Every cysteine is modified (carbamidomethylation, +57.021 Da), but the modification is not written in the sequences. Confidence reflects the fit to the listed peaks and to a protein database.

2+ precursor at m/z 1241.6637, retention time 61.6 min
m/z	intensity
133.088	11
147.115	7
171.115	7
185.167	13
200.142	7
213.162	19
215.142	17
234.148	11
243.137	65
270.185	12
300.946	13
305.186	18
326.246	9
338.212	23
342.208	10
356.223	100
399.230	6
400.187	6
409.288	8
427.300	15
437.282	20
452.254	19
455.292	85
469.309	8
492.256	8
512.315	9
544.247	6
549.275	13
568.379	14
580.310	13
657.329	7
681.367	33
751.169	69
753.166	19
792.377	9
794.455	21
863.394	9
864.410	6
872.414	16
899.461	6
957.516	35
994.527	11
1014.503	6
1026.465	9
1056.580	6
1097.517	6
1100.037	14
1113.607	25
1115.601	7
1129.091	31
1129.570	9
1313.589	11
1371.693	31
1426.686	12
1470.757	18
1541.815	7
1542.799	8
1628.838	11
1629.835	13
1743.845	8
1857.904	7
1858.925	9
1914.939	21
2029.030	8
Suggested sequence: ELIVIGGGDSAVEEGVYLTQFASK
Conf.: 90%
PTMs: none
Source protein: Thioredoxin reductase (trxB, A0AAW9K8Y7)
Taxon: Carnobacterium maltaromaticum
Observed mass: 2481.313 Da
Annotation: 147.115 [y1], 171.115 [int. IG], 185.167 [int. IV-CO], 213.162 [int. IV], 215.142 [a2], 234.148 [y2], 243.137 [b2], 270.185 [int. VIG], 305.186 [y3], 326.246 [int. LIV], 338.212 [b3-H2O], 356.223 [b3], 427.300 [a4], 437.282 [b4-H2O], 452.254 [y4], 455.292 [b4], 568.379 [b5], 580.310 [y5], 681.367 [y6], 794.455 [y7], 957.516 [y8], 994.527 [b11-H2O], 1014.503 [y20^2], 1056.580 [y9], 1113.607 [y10], 1371.693 [y12], 1470.757 [y13], 1541.815 [y14], 1628.838 [y15], 1629.835 [y15+i], 1743.845 [y16], 1857.904 [y18], 1914.939 [y19]

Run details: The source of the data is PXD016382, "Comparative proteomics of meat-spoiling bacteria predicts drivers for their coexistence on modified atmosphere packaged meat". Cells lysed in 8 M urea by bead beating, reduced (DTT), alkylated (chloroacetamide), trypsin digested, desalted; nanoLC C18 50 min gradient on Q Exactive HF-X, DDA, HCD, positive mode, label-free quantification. Sample conditions: material: bacterial cells; medium: meat simulation medium; time: exponential growth phase. Enzyme used for proteolysis: trypsin. MS/MS on Q Exactive HF-X, fragmentation by HCD.